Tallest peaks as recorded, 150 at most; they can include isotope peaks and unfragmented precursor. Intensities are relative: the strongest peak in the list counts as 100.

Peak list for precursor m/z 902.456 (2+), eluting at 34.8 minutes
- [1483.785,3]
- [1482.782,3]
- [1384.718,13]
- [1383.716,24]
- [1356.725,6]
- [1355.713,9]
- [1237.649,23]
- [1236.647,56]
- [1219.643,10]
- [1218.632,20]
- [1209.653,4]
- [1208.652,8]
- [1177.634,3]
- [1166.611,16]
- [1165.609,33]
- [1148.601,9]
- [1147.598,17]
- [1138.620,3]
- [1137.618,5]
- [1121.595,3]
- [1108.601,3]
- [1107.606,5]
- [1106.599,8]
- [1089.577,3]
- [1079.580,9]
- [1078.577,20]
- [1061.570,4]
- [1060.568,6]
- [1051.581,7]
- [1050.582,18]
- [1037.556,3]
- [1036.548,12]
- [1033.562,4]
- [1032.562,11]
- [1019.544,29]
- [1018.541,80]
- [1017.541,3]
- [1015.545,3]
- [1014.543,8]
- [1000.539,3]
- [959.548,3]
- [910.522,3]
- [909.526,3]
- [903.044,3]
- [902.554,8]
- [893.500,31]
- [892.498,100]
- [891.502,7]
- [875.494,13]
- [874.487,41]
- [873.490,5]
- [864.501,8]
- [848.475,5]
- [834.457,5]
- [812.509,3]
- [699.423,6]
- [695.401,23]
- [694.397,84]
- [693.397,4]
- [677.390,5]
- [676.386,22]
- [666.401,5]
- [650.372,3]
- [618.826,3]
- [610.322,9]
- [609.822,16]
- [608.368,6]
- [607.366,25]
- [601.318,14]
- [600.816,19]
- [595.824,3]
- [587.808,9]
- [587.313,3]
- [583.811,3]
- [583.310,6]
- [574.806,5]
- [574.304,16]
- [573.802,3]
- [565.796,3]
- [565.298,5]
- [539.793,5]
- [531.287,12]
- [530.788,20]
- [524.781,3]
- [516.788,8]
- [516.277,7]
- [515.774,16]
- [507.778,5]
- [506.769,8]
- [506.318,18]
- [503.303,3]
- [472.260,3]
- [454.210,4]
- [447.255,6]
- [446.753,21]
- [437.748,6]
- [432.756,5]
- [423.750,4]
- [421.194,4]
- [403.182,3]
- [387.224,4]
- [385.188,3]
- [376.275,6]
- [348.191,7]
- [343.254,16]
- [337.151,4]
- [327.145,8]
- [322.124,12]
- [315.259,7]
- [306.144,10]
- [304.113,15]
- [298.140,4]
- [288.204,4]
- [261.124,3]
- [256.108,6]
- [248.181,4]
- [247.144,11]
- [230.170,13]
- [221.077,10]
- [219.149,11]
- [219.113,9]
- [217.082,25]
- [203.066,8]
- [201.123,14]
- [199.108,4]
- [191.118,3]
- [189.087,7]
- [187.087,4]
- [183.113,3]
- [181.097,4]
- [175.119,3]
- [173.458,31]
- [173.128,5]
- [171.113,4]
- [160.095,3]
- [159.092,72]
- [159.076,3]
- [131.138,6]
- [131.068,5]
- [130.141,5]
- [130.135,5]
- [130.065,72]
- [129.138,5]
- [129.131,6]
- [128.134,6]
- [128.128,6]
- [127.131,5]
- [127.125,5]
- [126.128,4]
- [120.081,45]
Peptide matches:
1. [TMT6plex]-IYTSPTWSAFVTDS (high)
PTMs: a TMT 6/10/11-plex tag on the N-terminus; Elemental formula: C81[13C]4H123N16[15N]O26; Theoretical neutral mass: 1802.8930 Da; Share of listed intensity explained: 63%; Bond coverage: 11 of 13; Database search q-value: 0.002; Order not fixed by the main ion series: P5-T6, D13-S14
Matched peaks:
mz,ion
120.081,imm F
126.128,reporter ion
127.125,reporter ion
127.131,reporter ion
128.128,reporter ion
128.134,reporter ion
129.131,reporter ion
129.138,reporter ion
130.135,reporter ion
130.141,reporter ion
131.138,reporter ion
159.076,internal SA
159.092,imm W
160.095,imm W 13C
171.113,internal PT-CO
173.128,internal VT-CO
181.097,internal PT-H2O
183.113,internal VT-H2O
189.087,internal TS
191.118,internal AF-CO
199.108,internal PT
201.123,internal VT
203.066,y2-H2O
217.082,internal TD
219.113,internal AF
219.149,internal FV-CO
221.077,y2
230.170,tag ion
247.144,internal FV
304.113,y3-H2O
306.144,internal SAF
315.259,a1
322.124,y3
343.254,b1
348.191,internal FVT
385.188,internal PTW
403.182,y4-H2O
421.194,y4
506.318,b2
607.366,b3
608.368,b3 13C
666.401,a4
676.386,b4-H2O
677.390,b4-H2O 13C
694.397,b4
695.401,b4 13C
864.501,a6
874.487,b6-H2O
875.494,b6-H2O 13C
892.498,b6
893.500,b6 13C
1050.582,a7
1051.581,a7 13C
1060.568,b7-H2O
1061.570,b7-H2O 13C
1078.577,b7
1079.580,b7 13C
1137.618,a8
1138.620,a8 13C
1147.598,b8-H2O
1148.601,b8-H2O 13C
1165.609,b8
1166.611,b8 13C
1208.652,a9
1209.653,a9 13C
1218.632,b9-H2O
1219.643,b9-H2O 13C
1236.647,b9
1237.649,b9 13C
1355.713,a10
1356.725,a10 13C
1383.716,b10
1384.718,b10 13C
1482.782,b11
1483.785,b11 13C

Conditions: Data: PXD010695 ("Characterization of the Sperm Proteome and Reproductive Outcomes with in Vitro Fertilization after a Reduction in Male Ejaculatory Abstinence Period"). Taxonomy: Homo sapiens. Conditions of this sample: material: sperm from semen; clinical group: normal. Protease for the digest: trypsin. Run on Orbitrap Fusion, fragmented with HCD.